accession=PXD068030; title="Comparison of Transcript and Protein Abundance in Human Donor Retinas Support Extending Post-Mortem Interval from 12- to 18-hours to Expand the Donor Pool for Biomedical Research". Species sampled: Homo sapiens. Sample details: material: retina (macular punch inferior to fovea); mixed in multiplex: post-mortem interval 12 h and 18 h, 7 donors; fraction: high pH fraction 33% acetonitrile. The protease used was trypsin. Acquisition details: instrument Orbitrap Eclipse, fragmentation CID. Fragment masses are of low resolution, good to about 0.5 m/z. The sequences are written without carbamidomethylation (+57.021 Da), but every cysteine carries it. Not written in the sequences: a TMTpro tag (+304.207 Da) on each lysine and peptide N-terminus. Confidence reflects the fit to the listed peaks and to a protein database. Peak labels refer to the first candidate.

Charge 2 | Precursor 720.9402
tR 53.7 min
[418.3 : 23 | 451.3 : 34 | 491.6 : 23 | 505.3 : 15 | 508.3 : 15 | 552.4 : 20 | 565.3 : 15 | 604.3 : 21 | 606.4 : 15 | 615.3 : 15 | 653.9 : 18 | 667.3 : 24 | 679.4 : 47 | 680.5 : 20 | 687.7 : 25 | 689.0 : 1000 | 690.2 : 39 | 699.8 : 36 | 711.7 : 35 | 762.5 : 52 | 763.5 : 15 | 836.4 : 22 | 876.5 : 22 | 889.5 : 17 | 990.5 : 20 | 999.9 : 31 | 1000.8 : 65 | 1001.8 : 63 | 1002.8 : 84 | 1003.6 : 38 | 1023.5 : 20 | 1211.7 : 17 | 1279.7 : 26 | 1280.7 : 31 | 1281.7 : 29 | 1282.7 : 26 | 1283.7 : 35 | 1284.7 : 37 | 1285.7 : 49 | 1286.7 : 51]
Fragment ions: y1 (451.3); y2 (552.4); y4 (762.5); y5 (876.5); y6 (1023.5); b1 (418.3); b2 (565.3); b3 (679.4); b5 (889.5); b6 (990.5); b3 iso1 (680.5); y4 iso1 (763.5)
Possible peptides:
  LM(+15.99)NPLTK: 0.90
Monoisotopic mass: 1439.8667 Da
Share of listed intensity explained: 14%
Source protein: Vesicular glutamate transporter 1 (SLC17A7, Q9P2U7)
Position in protein: 284-290
Neutral mass: 1439.866 Da
Order not fixed by the main ion series: P4-L5